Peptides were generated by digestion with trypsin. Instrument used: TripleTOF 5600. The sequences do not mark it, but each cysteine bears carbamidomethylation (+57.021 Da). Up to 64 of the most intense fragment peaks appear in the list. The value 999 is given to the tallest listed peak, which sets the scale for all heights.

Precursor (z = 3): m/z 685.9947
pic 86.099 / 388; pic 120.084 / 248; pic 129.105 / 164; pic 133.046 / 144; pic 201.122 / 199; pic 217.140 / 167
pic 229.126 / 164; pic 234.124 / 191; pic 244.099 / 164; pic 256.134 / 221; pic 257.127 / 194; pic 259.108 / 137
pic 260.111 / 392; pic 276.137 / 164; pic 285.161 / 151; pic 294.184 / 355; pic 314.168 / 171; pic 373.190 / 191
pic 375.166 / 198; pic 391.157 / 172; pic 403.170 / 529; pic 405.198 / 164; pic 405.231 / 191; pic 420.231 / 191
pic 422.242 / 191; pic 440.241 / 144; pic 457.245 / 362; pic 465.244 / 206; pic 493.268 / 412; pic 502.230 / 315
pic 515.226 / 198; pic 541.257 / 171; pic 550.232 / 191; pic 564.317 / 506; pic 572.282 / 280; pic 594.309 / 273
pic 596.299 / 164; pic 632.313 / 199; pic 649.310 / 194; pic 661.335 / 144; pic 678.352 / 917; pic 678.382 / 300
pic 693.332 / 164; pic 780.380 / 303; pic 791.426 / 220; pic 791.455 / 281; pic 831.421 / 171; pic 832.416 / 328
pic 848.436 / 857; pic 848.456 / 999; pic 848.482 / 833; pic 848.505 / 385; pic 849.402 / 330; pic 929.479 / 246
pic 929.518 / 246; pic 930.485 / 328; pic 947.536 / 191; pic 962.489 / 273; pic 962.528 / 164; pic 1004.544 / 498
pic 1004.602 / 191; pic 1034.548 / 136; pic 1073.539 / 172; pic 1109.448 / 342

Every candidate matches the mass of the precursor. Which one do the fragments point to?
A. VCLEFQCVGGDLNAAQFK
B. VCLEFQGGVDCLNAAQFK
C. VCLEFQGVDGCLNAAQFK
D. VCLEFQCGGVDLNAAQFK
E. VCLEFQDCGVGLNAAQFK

Option: E; peptide: VCLEFQDCGVGLNAAQFK. Counting the matched b and y ions gives 10 for A, 10 for B, 10 for C, 10 for D and 14 for E.

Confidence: 0.99
Peak assignments: y(8) (848.456); y(6) (678.352); y(5) (564.317); y(10) (1004.544); y(4) (493.268); b(2) (260.111); L/I immonium (86.099); y(2) (294.184); b(9) (1109.448); b(4) (502.230); y(7) (791.455); F immonium (120.084); internal-NAA (257.127); b(5) (649.310); b(3) (373.190); y(3) (422.242); internal-CLEF (550.232); y(9) (947.536); y(8)-NH3 (831.421); y(6)-NH3 (661.335)